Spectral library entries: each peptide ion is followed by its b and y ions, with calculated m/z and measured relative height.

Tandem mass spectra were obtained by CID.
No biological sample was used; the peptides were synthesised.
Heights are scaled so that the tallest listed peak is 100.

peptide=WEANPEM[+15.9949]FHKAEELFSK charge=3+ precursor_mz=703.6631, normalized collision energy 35
234.145 1 [y(2)] | 312.174 1 [y(5)²⁺] | 316.129 10 [b(2)] | 381.213 1 [y(3)] | 387.166 4 [b(3)] | 412.213 1 [y(7)²⁺] |
476.261 2 [y(8)²⁺] | 494.297 2 [y(4)] | 501.209 4 [b(4)] | 544.790 2 [y(9)²⁺] | 579.737 1 [b(9)²⁺] | 598.262 4 [b(5)] |
618.325 3 [y(10)²⁺] | 623.340 2 [y(5)] | 643.785 1 [b(10)²⁺] | 679.303 1 [b(11)²⁺] | 691.842 24 [y(11)²⁺] | 727.305 1 [b(6)] |
743.825 1 [b(12)²⁺] | 752.383 2 [y(6)] | 756.364 2 [y(12)²⁺] | 804.890 42 [y(13)²⁺] | 808.346 1 [b(13)²⁺] | 823.420 4 [y(7)] |
861.911 25 [y(14)²⁺] | 874.340 1 [b(7)] | 897.430 100 [y(15)²⁺] | 938.422 2 [b(15)²⁺] | 951.515 2 [y(8)] | 961.951 15 [y(16)²⁺] |
981.938 3 [b(16)²⁺] | 1021.408 1 [b(8)] | 1088.573 1 [y(9)] | 1158.467 1 [b(9)] | 1235.642 1 [y(10)] | 1286.562 1 [b(10)] |
1382.677 1 [y(11)] | 1511.720 1 [y(12)] | 1608.773 1 [y(13)] | 1722.816 1 [y(14)]

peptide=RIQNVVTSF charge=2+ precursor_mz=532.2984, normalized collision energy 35
166.086 13 [y(1)] | 253.118 41 [y(2)] | 270.192 2 [b(2)] | 306.185 1 [b(5)²⁺] | 354.166 56 [y(3)] | 398.251 5 [b(3)] |
406.243 10 [b(7)²⁺] | 449.759 16 [b(8)²⁺] | 453.234 31 [y(4)] | 512.294 3 [b(4)] | 552.303 3 [y(5)] | 611.362 43 [b(5)] |
666.346 4 [y(6)] | 710.431 100 [b(6)] | 794.404 2 [y(7)] | 811.478 61 [b(7)] | 898.510 28 [b(8)]

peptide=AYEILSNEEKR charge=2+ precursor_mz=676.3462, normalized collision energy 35
235.108 19 [b(2)] | 303.214 21 [y(2)] | 338.175 3 [y(5)²⁺] | 364.150 30 [b(3)] | 381.691 2 [y(6)²⁺] | 432.257 11 [y(3)] |
438.233 5 [y(7)²⁺] | 477.234 20 [b(4)] | 494.775 19 [y(8)²⁺] | 559.296 30 [y(9)²⁺] | 561.299 7 [y(4)] | 589.290 1 [b(10)²⁺] |
590.318 5 [b(5)] | 640.828 13 [y(10)²⁺] | 762.374 100 [y(6)] | 791.393 1 [b(7)] | 875.458 80 [y(7)] | 920.436 3 [b(8)] |
988.542 25 [y(8)] | 1049.479 5 [b(9)] | 1117.585 12 [y(9)] | 1177.573 1 [b(10)] | 1280.648 1 [y(10)]

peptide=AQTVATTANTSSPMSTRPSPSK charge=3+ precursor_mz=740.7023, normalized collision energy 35
234.145 1 [y(2)] | 258.145 1 [y(5)²⁺] | 301.151 3 [b(3)] | 331.198 1 [y(3)] | 336.195 1 [y(6)²⁺] | 400.219 2 [b(4)] |
430.235 1 [y(8)²⁺] | 471.256 1 [b(5)] | 515.282 1 [y(5)] | 544.282 5 [y(10)²⁺] | 572.304 1 [b(6)] | 587.798 5 [y(11)²⁺] |
631.314 3 [y(12)²⁺] | 671.383 1 [y(6)] | 673.352 2 [b(7)] | 681.838 3 [y(13)²⁺] | 738.859 1 [y(14)²⁺] | 744.389 1 [b(8)] |
772.431 1 [y(7)] | 774.378 21 [y(15)²⁺] | 824.902 20 [y(16)²⁺] | 858.432 1 [b(9)] | 859.463 1 [y(8)] | 875.425 44 [y(17)²⁺] |
901.939 10 [b(18)²⁺] | 910.944 94 [y(18)²⁺] | 945.455 1 [b(19)²⁺] | 959.479 1 [b(10)] | 960.478 51 [y(19)²⁺] | 990.504 1 [y(9)] |
993.981 1 [b(20)²⁺] | 1011.002 100 [y(20)²⁺] | 1046.511 1 [b(11)] | 1087.556 1 [y(10)] | 1133.543 1 [b(12)] | 1174.589 1 [y(11)] |
1230.596 1 [b(13)] | 1261.620 1 [y(12)] | 1362.668 1 [y(13)] | 1547.748 1 [y(15)]

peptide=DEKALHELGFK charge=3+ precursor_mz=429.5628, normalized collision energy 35
147.113 21 [y(1)] | 176.105 1 [y(3)²⁺] | 187.090 8 [b(3)²⁺] | 232.647 2 [y(4)²⁺] | 245.077 32 [b(2)] | 279.150 2 [b(5)²⁺] |
294.181 11 [y(2)] | 297.168 3 [y(5)²⁺] | 347.680 48 [b(6)²⁺] | 351.203 37 [y(3)] | 365.698 73 [y(6)²⁺] | 373.172 16 [b(3)] |
412.201 100 [b(7)²⁺] | 422.240 14 [y(7)²⁺] | 444.209 10 [b(4)] | 457.758 69 [y(8)²⁺] | 464.287 62 [y(4)] | 468.743 15 [b(8)²⁺] |
497.254 32 [b(9)²⁺] | 521.806 95 [y(9)²⁺] | 557.293 41 [b(5)] | 570.788 40 [b(10)²⁺] | 586.327 32 [y(10)²⁺] | 593.329 83 [y(5)] |
694.352 13 [b(6)] | 730.388 18 [y(6)] | 823.394 3 [b(7)] | 843.472 3 [y(7)] | 914.509 5 [y(8)] | 936.479 1 [b(8)] |
993.500 3 [b(9)]

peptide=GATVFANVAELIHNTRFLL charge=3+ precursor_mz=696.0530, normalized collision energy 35
230.114 4 [b(3)] | 245.186 4 [y(2)] | 325.205 2 [y(5)²⁺] | 329.182 11 [b(4)] | 382.227 1 [y(6)²⁺] | 392.254 2 [y(3)] |
450.756 7 [y(7)²⁺] | 476.250 6 [b(5)] | 507.298 4 [y(8)²⁺] | 547.287 8 [b(6)] | 548.355 4 [y(4)] | 563.840 9 [y(9)²⁺] |
628.362 16 [y(10)²⁺] | 649.403 7 [y(5)] | 661.330 4 [b(7)] | 662.356 3 [b(13)²⁺] | 663.880 31 [y(11)²⁺] | 713.414 6 [y(12)²⁺] |
719.378 1 [b(14)²⁺] | 760.399 2 [b(8)] | 763.446 3 [y(6)] | 770.436 49 [y(13)²⁺] | 805.954 100 [y(14)²⁺] | 831.436 3 [b(9)] |
900.505 4 [y(7)] | 921.487 4 [b(17)²⁺] | 929.023 51 [y(16)²⁺] | 960.479 2 [b(10)] | 978.029 2 [b(18)²⁺] | 979.547 16 [y(17)²⁺] |
1013.589 1 [y(8)] | 1015.065 1 [y(18)²⁺] | 1073.563 1 [b(11)] | 1126.673 1 [y(9)] | 1186.647 1 [b(12)]

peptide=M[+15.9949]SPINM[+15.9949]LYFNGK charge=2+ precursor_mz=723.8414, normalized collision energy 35
204.134 1 [y(2)] | 235.075 4 [b(2)] | 318.177 5 [y(3)] | 332.127 1 [b(3)] | 371.200 1 [y(6)²⁺] | 444.718 1 [y(7)²⁺] |
445.212 3 [b(4)] | 465.246 18 [y(4)] | 501.739 1 [y(8)²⁺] | 558.281 1 [y(9)²⁺] | 559.254 2 [b(5)] | 606.808 100 [y(10)²⁺] |
628.309 14 [y(5)] | 650.324 3 [y(11)²⁺] | 706.290 7 [b(6)] | 741.393 8 [y(6)] | 819.374 4 [b(7)] | 888.428 6 [y(7)] |
982.437 7 [b(8)] | 1002.471 19 [y(8)] | 1115.555 2 [y(9)] | 1129.506 3 [b(9)] | 1212.608 26 [y(10)] | 1243.549 3 [b(10)] |
1299.640 1 [y(11)] | 1300.570 1 [b(11)]

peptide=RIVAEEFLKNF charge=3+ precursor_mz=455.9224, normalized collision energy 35
166.086 19 [y(1)] | 185.134 1 [b(3)²⁺] | 220.653 1 [b(4)²⁺] | 261.158 4 [y(4)²⁺] | 270.192 2 [b(2)] | 280.129 5 [y(2)] |
285.174 4 [b(5)²⁺] | 334.692 29 [y(5)²⁺] | 349.695 12 [b(6)²⁺] | 369.261 8 [b(3)] | 399.213 8 [y(6)²⁺] | 408.224 22 [y(3)] |
423.229 28 [b(7)²⁺] | 440.298 26 [b(4)] | 463.735 1 [y(7)²⁺] | 479.771 13 [b(8)²⁺] | 499.253 1 [y(8)²⁺] | 521.308 28 [y(4)] |
543.819 24 [b(9)²⁺] | 548.787 1 [y(9)²⁺] | 569.341 14 [b(5)] | 600.840 100 [b(10)²⁺] | 605.329 1 [y(10)²⁺] | 668.377 16 [y(5)] |
698.383 24 [b(6)] | 797.419 3 [y(6)] | 845.452 4 [b(7)] | 926.462 1 [y(7)] | 958.536 2 [b(8)] | 1086.631 1 [b(9)]

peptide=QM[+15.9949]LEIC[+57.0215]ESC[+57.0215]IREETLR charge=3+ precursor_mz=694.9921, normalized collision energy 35
195.129 1 [y(3)²⁺] | 276.101 4 [b(2)] | 288.203 1 [y(2)] | 324.172 1 [y(5)²⁺] | 389.185 4 [b(3)] | 389.251 4 [y(3)] |
402.222 5 [y(6)²⁺] | 458.764 4 [y(7)²⁺] | 518.228 5 [b(4)] | 518.293 5 [y(4)] | 538.779 8 [y(8)²⁺] | 582.296 28 [y(9)²⁺] |
631.312 8 [b(5)] | 646.817 18 [y(10)²⁺] | 647.336 1 [y(5)] | 718.820 2 [b(11)²⁺] | 726.832 100 [y(11)²⁺] | 783.341 96 [b(12)²⁺] |
783.374 96 [y(12)²⁺] | 803.437 1 [y(6)] | 847.863 36 [b(13)²⁺] | 847.895 36 [y(13)²⁺] | 898.387 1 [b(14)²⁺] | 904.438 66 [y(14)²⁺] |
916.521 1 [y(7)] | 920.385 1 [b(7)] | 977.955 1 [y(15)²⁺] | 1007.417 1 [b(8)] | 1076.552 1 [y(8)] | 1163.584 1 [y(9)]

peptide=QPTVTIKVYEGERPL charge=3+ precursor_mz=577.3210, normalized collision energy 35
193.132 1 [y(3)²⁺] | 226.119 1 [b(2)] | 229.155 6 [y(2)] | 286.164 1 [y(5)²⁺] | 327.166 1 [b(3)] | 350.685 2 [y(6)²⁺] |
385.256 3 [y(3)] | 426.235 2 [b(4)] | 432.217 9 [y(7)²⁺] | 434.269 1 [b(8)²⁺] | 481.751 2 [y(8)²⁺] | 514.298 4 [y(4)] |
527.282 2 [b(5)] | 545.798 14 [y(9)²⁺] | 571.320 100 [y(5)] | 580.322 1 [b(10)²⁺] | 602.340 14 [y(10)²⁺] | 640.366 1 [b(6)] |
652.864 63 [y(11)²⁺] | 673.354 1 [b(12)²⁺] | 700.362 14 [y(6)] | 702.398 5 [y(12)²⁺] | 751.404 6 [b(13)²⁺] | 752.922 12 [y(13)²⁺] |
768.461 1 [b(7)] | 801.448 1 [y(14)²⁺] | 863.426 8 [y(7)] | 867.530 1 [b(8)] | 962.494 2 [y(8)] | 1090.589 1 [y(9)] |
1216.657 1 [b(11)]